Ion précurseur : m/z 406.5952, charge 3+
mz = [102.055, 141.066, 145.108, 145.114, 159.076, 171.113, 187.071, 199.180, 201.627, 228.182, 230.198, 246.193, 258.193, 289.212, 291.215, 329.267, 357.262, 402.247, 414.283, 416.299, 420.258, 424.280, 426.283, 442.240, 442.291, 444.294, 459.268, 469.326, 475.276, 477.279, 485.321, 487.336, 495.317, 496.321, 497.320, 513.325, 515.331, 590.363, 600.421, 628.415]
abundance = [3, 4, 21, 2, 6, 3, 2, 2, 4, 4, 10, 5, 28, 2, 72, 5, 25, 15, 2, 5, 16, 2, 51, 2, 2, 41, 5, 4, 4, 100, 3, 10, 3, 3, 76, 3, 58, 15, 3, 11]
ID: [+144.1021]-LVSALLGEK[+144.1021]
How sure: 99%
Formula: C50[13C]6H100N12[15N]2O15; Share of listed intensity explained: 93%; Cleavages seen: 8 of 8; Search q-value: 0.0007; Neutral mass: 1216.764 Da; Order not fixed by the main ion series: none
Marked peaks:
477.279 y3
497.320 b4-H2O
291.215 y1
515.331 b4
426.283 b3-H2O
444.294 b3
258.193 b1
357.262 b2
145.108 whole tag
420.258 y2
590.363 y4
402.247 y2-H2O
628.415 b5
230.198 a1
487.336 a4
159.076 int SA
459.268 y3-H2O
329.267 a2
416.299 a3
201.627 y2-H2O^2+
141.066 int SA-H2O
600.421 a5
171.113 int LG
102.055 immonium E
187.071 int GE

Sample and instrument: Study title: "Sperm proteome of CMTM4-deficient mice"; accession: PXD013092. The sample was obtained from Mus musculus. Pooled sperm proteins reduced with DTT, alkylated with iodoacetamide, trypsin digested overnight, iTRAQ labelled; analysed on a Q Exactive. Experimental condition: material: sperm; itraq mix: Cmtm4 knockout and wild type. The proteins were cleaved with trypsin. Run on Q Exactive.